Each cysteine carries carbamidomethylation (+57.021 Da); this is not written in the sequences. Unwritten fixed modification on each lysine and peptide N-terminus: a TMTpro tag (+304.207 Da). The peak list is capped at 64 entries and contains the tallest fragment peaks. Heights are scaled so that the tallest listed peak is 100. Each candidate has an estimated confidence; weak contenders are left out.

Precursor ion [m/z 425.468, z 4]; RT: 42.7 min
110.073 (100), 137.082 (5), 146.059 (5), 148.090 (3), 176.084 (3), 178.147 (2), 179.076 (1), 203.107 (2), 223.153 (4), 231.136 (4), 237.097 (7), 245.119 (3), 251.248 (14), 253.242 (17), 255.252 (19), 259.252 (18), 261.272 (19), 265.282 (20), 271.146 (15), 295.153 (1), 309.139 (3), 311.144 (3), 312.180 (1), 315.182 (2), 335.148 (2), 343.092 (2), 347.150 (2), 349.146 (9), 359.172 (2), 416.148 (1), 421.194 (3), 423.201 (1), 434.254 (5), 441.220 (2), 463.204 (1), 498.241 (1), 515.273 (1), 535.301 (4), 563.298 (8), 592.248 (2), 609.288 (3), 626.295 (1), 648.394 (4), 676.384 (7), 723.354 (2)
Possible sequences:
- EELHYPQGEHR (98%)
Calculated monoisotopic mass: 1697.8446 Da | Explained intensity: 41% | Bonds covered: 8 of 10 | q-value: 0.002 | Observed mass: 1697.843 Da | Specificity: one end was not made by the enzyme | Residues whose order the peaks leave open: H4-Y5, H10-R11
Matched peaks: H immonium 110.073; y_2-17 295.153; y_2 312.180; b_1 434.254; y_3 441.220; y_4 498.241; a_2 535.301; b_2 563.298; y_5 626.295; a_3 648.394; b_3 676.384; y_6 723.354

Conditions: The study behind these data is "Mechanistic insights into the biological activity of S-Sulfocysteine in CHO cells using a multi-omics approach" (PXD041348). This sample is of Cricetulus griseus origin. Recorded for this sample: run type: fraction series; strain: CHO-K1 GS; material: cells; extract: tryptic peptides, high pH reversed-phase fraction; fraction: fraction 2. Digest: trypsin. The measurements were made on timsTOF Pro.